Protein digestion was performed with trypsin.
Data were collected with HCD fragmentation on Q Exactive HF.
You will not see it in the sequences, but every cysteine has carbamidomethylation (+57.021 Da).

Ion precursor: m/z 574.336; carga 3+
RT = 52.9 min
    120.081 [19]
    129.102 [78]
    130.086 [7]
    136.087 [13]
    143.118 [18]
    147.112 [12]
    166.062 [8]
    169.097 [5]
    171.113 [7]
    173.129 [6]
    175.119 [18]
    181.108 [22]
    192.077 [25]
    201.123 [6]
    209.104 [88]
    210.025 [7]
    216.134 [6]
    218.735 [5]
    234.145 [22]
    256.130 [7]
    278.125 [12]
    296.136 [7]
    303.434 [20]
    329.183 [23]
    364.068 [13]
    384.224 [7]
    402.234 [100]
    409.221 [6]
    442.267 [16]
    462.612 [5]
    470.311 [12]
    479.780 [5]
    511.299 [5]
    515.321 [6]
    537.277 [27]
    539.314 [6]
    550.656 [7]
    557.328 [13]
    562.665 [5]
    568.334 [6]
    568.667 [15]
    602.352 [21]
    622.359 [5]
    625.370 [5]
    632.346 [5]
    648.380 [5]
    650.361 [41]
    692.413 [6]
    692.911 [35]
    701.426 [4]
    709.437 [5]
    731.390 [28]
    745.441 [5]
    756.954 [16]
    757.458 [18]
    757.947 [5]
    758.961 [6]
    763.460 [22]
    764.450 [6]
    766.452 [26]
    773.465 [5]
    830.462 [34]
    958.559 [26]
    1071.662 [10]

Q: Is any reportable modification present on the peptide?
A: No modification to report.

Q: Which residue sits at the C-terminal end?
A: K (lysine).

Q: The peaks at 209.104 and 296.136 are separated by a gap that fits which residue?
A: The gap comes to 87.032. The residue that fits is serine (S), residue mass 87.032.

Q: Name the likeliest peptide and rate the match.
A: AHSIQIIKVESIPASK [very strong, 99%]

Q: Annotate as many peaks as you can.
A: 147.112: y_1; 234.145: y_2; 402.234: y_4; 515.321: y_5; 602.352: y_6; 731.390: y_7; 830.462: y_8; 958.559: y_9; 479.780: y_9^2; 756.954: y_14^2; 550.656: y_15^3; 209.104: b_2; 296.136: b_3; 409.221: b_4; 537.277: b_5; 650.361: b_6; 763.460: b_7; 129.102: y_1-18; 130.086: y_1-17; 216.134: y_2-18; 384.224: y_4-18; 648.380: y_12-17^2; 278.125: b_3-18; 632.346: b_6-18; 745.441: b_7-18; 181.108: a_2; 568.334: p-18^3; 568.667: p-17^3; 169.097: int(PA); 173.129: int(SI-28); 201.123: int(SI); 256.130: int(PAS); 329.183: int(SIQ); 442.267: int(SIQI); 757.458: y_14^2+i